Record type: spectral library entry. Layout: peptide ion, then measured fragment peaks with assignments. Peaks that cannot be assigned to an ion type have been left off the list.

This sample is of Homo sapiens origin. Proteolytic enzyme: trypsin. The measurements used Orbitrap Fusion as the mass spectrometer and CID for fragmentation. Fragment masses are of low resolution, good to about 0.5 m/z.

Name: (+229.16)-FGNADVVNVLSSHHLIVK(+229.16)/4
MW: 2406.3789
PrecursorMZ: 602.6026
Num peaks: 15
376.3 13 y1
475.4 31 y2
525.9 17 y12 3+
559.1 100 y13 3+
570.5 32 y3-H2O
573.3 22 b9 2+
575.5 40 y8 2+
588.5 22 y3
632.1 95 y9 2+
681.5 25 y10 2+
734.4 41 b5
738.6 99 y11 2+
788.2 24 y12 2+
833.5 44 b6
854.0 20 b14 2+
Match probability: 99%

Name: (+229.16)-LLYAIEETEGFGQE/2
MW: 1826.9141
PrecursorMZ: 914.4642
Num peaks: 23
333.2 37 y3
537.3 29 y5
619.3 22 b3
666.2 36 y6
690.5 27 b4
767.4 43 y7
803.5 89 b5
804.5 29 b5 13C
896.5 69 y8
897.6 31 y8 13C
905.5 27 precursor-H2O 2+
932.6 38 b6
1025.5 62 y9
1026.4 17 y9 13C
1061.7 76 b7
1062.7 21 b7 13C
1162.6 34 b8
1291.8 64 b9
1292.7 21 b9 13C
1348.7 29 b10
1349.7 29 b10 13C
1495.8 100 b11
1496.8 25 b11 13C
Match probability: 99%

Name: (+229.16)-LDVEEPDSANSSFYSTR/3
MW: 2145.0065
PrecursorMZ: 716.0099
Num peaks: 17
363.2 17 y3
526.3 28 y4
584.5 53 b9-H2O 2+
666.5 61 y12 2+
673.3 22 y5
686.5 17 b4
693.8 34 b11 2+
728.5 14 b12-H2O 2+
760.4 27 y6
802.1 46 b13-H2O 2+
815.5 100 b5
816.5 41 b5 13C
847.4 22 y7
892.6 20 b14 2+
936.3 13 b15 2+
961.5 30 y8
962.5 14 y8 13C
Match probability: 99%

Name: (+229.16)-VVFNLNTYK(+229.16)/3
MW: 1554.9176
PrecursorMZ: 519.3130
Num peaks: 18
376.3 6 y1
401.9 4 b5 2+
459.0 3 b6 2+
500.6 3 b7-H2O 2+
509.5 17 b7 2+
513.6 100 precursor-H2O 3+
539.4 11 y2
540.4 3 y2 13C
582.1 9 b8-H2O 2+
591.0 4 b8 2+
640.4 3 y3
641.4 1 y3 13C
689.4 4 b4
690.5 1 b4 13C
754.5 2 y4
802.6 4 b5
803.5 2 b5 13C
916.6 2 b6
Match probability: 99%

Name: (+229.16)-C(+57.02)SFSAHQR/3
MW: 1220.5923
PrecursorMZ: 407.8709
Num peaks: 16
175.1 9 y1
220.7 21 y3 2+
299.6 16 y5 2+
303.2 33 y2
347.3 17 b4-H2O 2+
356.3 17 b4 2+
390.1 42 b1
401.8 100 precursor-H2O 3+
440.3 39 y3
477.2 40 b2
511.4 27 y4
524.4 19 b7 2+
598.4 38 y5
693.3 9 b4-H2O
711.4 14 b4
782.4 11 b5
Match probability: 99%